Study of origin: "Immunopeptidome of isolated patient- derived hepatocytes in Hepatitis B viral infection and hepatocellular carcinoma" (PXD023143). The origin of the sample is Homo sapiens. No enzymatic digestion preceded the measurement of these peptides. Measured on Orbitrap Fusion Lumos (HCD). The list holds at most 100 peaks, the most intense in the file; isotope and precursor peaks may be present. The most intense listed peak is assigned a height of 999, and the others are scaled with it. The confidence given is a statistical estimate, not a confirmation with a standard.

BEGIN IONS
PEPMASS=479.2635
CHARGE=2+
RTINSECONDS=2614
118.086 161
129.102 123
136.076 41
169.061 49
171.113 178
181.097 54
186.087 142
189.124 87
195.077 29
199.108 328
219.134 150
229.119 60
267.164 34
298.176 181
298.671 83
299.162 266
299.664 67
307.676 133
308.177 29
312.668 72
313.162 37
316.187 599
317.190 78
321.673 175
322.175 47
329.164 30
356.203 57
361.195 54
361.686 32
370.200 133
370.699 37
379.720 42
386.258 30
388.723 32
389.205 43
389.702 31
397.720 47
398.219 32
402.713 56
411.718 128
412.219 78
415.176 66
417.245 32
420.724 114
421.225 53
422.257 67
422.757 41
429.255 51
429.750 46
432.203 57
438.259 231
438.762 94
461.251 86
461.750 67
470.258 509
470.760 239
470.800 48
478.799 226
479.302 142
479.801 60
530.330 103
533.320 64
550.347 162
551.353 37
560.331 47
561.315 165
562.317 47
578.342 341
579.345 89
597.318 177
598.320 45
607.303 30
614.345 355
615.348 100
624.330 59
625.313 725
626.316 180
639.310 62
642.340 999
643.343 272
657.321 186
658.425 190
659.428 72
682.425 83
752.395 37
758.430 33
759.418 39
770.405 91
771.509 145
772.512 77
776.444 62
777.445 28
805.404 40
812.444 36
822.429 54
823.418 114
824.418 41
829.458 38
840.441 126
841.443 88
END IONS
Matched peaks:
b5: 642.340
b5-NH3: 625.313
y3: 316.187
p-H2O 2+: 470.258
a5: 614.345
b5-CH4SO: 578.342
internal PT: 199.108
b5 13C: 643.343
p-H2O 2+ 13C: 470.760
y3-H2O: 298.176
b5-NH3 13C: 626.316
internal PT-CO: 171.113
b5 2+: 321.673
y1: 118.086
y2: 219.134
b6 2+: 370.200
b7-H2O 2+: 411.718
b7: 840.441
b7-NH3: 823.418
b7 2+: 420.724
a5 13C: 615.348
b5-CH4SO 13C: 579.345
b7 13C: 841.443
y6: 682.425
b7-H2O 2+ 13C: 412.219
y3 13C: 317.190
b5-H2O 2+: 312.668
b3-NH3: 415.176
b7-CH4SO: 776.444
b5-H2O: 624.330
b3: 432.203
b7-H2O: 822.429
internal PT-H2O: 181.097
b6-H2O 2+: 361.195
b7 2+ 13C: 421.225
b5 2+ 13C: 322.175
b7-NH3 13C: 824.418
y7: 829.458
b6 2+ 13C: 370.699
b5-NH3 2+: 313.162
a7: 812.444
b6-NH3 2+: 361.686
b7-CH4SO 13C: 777.445
Peptide matches:
1. QM(ox)RPIPTV (0.99)
Modified residues: oxidation on M2
Molecular formula: C41H72N12O12S
Calculated monoisotopic mass: 956.5113 Da
Mass error: +1.2 ppm
Share of listed intensity explained: 62%
Cleavages seen: 6 of 7
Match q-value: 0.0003
Protein: Cytochrome P450 4V2 (CYP4V2, Q6ZWL3)
Species: Homo sapiens
Precursor neutral mass: 956.512 Da
Order not shown by the fragments: P4-I5